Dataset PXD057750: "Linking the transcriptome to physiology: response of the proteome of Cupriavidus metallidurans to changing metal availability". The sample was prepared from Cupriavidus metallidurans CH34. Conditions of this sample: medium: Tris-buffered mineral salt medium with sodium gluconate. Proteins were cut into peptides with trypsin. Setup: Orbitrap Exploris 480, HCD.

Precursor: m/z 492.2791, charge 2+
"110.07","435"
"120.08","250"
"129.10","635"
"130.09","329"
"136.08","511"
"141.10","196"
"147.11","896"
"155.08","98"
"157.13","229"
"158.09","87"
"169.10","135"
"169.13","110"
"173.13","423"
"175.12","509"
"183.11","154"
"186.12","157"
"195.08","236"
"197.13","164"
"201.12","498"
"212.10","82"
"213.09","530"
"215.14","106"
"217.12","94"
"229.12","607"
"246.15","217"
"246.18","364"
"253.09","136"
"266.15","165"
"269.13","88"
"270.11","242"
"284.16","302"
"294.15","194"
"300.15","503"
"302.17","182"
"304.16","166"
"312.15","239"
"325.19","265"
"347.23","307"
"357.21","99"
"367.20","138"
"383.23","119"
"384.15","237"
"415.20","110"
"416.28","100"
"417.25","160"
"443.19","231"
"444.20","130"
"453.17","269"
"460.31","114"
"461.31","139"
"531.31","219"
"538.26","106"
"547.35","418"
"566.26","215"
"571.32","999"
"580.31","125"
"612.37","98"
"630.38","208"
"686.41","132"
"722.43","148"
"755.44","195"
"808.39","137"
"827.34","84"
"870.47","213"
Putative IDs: {"LDALPVEAR": "near certain"}
Bond coverage: 6 of 8 | From protein: Tetratricopeptide repeat protein (Rmet_3487, Q1LHL7) | Position in protein: 461-469 | Organism: Cupriavidus metallidurans | Measured neutral mass: 982.544 Da | Order taken from the database: P5-E7
Matched peaks: 175.12 [y1], 246.15 [y2], 571.32 [y5], 755.44 [y7], 870.47 [y8], 229.12 [b2], 300.15 [b3], 158.09 [y1-NH3], 201.12 [a2]